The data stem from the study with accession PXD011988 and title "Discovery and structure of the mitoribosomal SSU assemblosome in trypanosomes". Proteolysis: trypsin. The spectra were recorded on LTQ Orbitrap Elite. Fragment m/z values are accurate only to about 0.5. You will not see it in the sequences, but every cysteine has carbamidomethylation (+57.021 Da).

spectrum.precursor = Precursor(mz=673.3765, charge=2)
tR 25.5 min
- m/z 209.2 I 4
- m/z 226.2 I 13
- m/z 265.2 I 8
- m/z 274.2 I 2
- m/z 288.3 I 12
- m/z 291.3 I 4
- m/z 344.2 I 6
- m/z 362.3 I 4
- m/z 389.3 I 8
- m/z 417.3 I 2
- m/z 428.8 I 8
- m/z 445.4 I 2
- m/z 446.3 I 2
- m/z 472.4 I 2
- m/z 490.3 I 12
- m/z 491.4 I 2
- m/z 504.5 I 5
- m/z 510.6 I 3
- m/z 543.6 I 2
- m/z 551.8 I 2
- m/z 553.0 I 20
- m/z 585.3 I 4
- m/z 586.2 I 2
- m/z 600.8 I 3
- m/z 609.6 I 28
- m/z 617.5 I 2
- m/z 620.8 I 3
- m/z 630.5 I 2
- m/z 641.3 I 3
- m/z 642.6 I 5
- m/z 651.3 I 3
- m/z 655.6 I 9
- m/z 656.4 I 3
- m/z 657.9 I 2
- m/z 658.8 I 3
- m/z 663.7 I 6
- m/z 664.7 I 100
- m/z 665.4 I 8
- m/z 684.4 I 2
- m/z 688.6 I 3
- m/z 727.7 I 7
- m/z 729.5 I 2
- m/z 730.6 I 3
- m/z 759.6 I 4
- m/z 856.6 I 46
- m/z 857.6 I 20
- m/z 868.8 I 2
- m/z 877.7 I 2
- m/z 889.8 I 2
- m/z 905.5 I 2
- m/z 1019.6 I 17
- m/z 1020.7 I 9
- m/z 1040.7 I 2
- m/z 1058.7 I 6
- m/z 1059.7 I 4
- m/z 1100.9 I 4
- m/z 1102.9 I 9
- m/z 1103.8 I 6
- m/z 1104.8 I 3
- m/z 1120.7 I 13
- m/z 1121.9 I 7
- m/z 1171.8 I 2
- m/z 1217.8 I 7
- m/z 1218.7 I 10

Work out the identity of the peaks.
mz,ion
288.3,y2 +LR
417.3,y3 +E
504.5,y4 +S
617.5,y5 +L
688.6,y6 +A
759.6,y7 +A
856.6,y8 +P
1019.6,y9 +Y
1120.7,y10 +T
1217.8,y11 +P
609.6,y11^2
226.2,b2 +KP
490.3,b4 +TY
729.5,b7 +PAA
1058.7,b10 +LSE
209.2,b2-17
472.4,b4-18
1040.7,b10-18
664.7,prec-18^2
491.4,b4 M+1
857.6,y8 M+1
1020.7,y9 M+1
1059.7,b10 M+1

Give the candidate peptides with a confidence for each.
KPTYPAALSELR 0.99

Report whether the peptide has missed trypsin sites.
Zero missed sites.

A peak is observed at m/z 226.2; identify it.
That's b2 at m/z 226.2, in other words the first 2 residues (KP), charge 1+.